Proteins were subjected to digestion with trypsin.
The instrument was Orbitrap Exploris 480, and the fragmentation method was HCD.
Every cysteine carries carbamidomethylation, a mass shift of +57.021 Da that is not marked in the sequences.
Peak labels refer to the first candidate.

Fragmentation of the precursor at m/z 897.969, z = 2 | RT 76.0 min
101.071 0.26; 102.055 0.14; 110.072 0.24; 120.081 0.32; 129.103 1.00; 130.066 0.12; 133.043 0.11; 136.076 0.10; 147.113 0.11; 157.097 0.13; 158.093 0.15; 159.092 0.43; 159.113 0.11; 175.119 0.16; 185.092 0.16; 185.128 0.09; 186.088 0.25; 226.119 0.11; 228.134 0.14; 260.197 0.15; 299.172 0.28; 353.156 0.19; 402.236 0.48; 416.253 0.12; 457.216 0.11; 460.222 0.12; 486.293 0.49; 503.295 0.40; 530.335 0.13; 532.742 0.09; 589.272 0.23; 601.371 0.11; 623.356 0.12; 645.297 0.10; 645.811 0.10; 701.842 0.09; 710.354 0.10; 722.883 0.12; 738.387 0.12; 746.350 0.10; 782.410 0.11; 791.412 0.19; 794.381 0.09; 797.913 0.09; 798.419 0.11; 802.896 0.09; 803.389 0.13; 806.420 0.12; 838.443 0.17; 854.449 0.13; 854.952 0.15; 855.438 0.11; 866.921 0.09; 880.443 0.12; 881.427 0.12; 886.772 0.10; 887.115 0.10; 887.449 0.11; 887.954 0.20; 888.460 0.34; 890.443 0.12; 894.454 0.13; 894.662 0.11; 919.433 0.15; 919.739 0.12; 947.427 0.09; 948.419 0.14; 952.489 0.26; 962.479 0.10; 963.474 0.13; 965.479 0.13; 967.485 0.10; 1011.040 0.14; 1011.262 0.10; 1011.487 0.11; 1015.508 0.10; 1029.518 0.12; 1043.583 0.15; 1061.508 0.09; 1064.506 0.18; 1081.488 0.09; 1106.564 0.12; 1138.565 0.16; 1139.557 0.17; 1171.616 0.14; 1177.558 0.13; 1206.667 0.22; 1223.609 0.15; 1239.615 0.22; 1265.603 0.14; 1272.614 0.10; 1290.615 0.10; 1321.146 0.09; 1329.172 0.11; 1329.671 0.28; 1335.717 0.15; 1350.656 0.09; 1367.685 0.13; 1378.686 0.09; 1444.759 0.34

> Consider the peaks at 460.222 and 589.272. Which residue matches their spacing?
Here the gap is 129.050, a match for glutamate (E) with its residue mass of 129.043.

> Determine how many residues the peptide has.
Peptide length = 16 residues.

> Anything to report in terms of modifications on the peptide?
No, nothing to report.

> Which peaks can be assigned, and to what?
mz,ion
129.103,y1-H2O
402.236,y4
120.081,F immonium
101.071,Q immonium
589.272,b5
1206.667,y11
185.092,b2
854.952,y15++ 13C
1335.717,y12
1265.603,b11
102.055,E immonium
854.449,y15++
1177.558,b10-NH3
157.097,a2
530.335,y5
460.222,b4
147.113,y1
601.371,y6
136.076,Y immonium
1081.488,b9

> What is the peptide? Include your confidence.
SPFQEYTDLLAKPTGK
Reliability: 0.99

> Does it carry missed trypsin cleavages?
The peptide contains none.

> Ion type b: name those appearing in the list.
b2, b4, b5, b9 and b11.

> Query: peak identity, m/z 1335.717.
The ion at m/z 1335.717 is y12, corresponding to the last 12 residues (EYTDLLAKPTGK), charge 1+.

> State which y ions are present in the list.
y1, y4, y5, y6, y11, y12 and y15.